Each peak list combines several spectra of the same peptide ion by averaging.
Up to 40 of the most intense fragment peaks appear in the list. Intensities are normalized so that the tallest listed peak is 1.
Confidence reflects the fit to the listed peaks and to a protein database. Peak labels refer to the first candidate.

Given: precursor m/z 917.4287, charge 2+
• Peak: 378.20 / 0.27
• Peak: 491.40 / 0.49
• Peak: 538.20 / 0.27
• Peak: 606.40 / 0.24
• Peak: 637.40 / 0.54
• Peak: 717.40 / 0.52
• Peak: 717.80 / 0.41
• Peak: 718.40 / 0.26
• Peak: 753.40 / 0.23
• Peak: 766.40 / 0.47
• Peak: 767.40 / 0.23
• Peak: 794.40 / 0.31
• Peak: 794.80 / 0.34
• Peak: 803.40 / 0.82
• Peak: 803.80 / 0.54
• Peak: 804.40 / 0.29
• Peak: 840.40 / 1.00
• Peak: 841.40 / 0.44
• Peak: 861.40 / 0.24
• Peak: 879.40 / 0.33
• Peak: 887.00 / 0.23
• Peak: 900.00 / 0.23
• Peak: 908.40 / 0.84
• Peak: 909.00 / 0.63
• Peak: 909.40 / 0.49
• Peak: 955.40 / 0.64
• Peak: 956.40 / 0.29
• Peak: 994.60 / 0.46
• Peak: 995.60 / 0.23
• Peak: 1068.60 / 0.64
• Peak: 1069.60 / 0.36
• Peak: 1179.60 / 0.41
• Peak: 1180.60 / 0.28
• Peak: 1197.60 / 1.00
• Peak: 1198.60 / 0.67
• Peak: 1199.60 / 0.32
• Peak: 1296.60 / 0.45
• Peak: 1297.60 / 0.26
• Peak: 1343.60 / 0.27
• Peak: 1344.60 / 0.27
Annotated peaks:
y4 378.20
y5 491.40
b5 538.20
y6 606.40
b6 637.40
y13(2+) 717.40
y7 753.40
b7 766.40
b7 isotope 767.40
y15(2+) 803.40
y8 840.40
y8 isotope 841.40
b8 879.40
precursor-18(2+) 908.40
y9 955.40
y9 isotope 956.40
b9 994.60
b9 isotope 995.60
y10 1068.60
y10 isotope 1069.60
y11 1197.60
y11 isotope 1198.60
y12 1296.60
y12 isotope 1297.60
b12 1343.60
b12 isotope 1344.60
Potential peptides:
1. IDGDHVELDSFDISGSK (high, 99%)
Calculated monoisotopic mass: 1832.8428 Da | Matched intensity: 71% | Cleavages seen: 11 of 16 | Residues the ladder does not order: I1-D2, G3-D4, S14-K17

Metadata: The material is from Danio rerio. Method used for fragmentation: CID. MS2 resolution: low (0.5 m/z tolerance).